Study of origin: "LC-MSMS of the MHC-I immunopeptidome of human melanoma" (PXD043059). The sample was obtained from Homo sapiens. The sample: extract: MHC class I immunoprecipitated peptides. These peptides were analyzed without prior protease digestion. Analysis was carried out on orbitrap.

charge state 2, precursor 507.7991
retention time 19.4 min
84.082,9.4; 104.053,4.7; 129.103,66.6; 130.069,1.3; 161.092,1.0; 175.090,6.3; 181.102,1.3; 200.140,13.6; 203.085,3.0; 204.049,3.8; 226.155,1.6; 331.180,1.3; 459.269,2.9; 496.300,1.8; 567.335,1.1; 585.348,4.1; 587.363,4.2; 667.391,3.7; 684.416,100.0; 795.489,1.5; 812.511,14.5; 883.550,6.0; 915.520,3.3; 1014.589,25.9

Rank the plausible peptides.
MAKPKNRAV
Confidence: 0.99

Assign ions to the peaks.
84.082 [K-NH3 immonium], 104.053 [M immonium], 175.090 [a2+], 200.140 [int(AK)], 203.085 [b2+], 226.155 [int(KP)], 331.180 [b3+], 459.269 [y4+], 496.300 [int(PKNR)], 567.335 [int(PKNRA)], 587.363 [y5+], 667.391 [y6-NH3+], 684.416 [y6+], 795.489 [y7-NH3+], 812.511 [y7+], 883.550 [y8+], 1014.589 [p+]

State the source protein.
Armadillo repeat-containing X-linked protein 2 (ARMCX2, Q7L311), residues 38 to 46.

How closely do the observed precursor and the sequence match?
Calc. m/z 507.7975, error +3.2 ppm.